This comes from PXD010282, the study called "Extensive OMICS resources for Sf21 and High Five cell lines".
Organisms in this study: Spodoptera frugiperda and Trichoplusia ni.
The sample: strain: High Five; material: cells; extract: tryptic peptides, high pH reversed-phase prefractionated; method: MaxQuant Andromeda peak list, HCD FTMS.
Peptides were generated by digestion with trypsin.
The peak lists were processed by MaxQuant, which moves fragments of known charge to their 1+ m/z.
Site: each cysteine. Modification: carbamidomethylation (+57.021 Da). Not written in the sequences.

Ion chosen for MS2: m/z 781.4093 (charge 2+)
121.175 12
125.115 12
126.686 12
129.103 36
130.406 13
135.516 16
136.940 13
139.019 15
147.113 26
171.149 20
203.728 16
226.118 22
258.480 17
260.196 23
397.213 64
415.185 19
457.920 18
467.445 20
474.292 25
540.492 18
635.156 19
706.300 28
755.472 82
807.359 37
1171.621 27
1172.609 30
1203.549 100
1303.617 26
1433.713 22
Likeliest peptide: KDFGEETPALDVLK
Match confidence: near certain
PTMs: none
Theoretical neutral mass: 1560.8035 Da
Backbone bonds with an ion: 8 of 13
Neutral mass: 1560.804 Da
Termini: one end was not made by the enzyme
Labelled peaks:
b11	1203.549
y7	755.472
b7	807.359
y1-18	129.103
b6	706.300
y11	1171.621
y1	147.113
y4	474.292
y2	260.196
b2-18	226.118
y13	1433.713